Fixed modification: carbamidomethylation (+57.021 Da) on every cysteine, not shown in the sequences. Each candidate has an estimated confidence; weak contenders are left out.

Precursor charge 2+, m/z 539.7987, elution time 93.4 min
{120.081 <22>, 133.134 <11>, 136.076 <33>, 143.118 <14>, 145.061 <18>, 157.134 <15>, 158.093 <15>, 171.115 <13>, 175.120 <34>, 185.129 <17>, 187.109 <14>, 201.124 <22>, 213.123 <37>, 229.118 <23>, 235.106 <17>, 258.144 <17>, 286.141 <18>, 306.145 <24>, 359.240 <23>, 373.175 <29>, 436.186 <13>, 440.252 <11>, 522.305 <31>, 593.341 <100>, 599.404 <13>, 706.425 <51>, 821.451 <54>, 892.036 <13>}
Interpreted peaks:
175.120,y1
359.240,y3
522.305,y4
593.341,y5
706.425,y6
821.451,y7
145.061,b2
258.144,b3
373.175,b4
158.093,y1-NH3
143.118,int(GL-CO)
157.134,int(IA-CO)
171.115,int(GL)
185.129,int(IA)
201.124,int(LD-CO)
229.118,int(LD)
235.106,int(AY)
286.141,int(GLD)
306.145,int(AYA)
136.076,immonium Y
Proposed sequence: SGLDIAYALR
Assignment confidence: 0.99
Theoretical neutral mass: 1077.5819 Da; Intensity explained: 81%; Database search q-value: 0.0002; Protein: Ketol-acid reductoisomerase (NADP(+)) (ilvC, B4F1U6); Organism: Proteus mirabilis; Termini: one end was not made by the enzyme

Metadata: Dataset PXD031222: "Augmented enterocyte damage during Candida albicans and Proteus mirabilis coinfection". Organisms in this study: Candida albicans and Proteus mirabilis HI4320. Enzymatic digestion was performed using trypsin. Run on Q Exactive HF.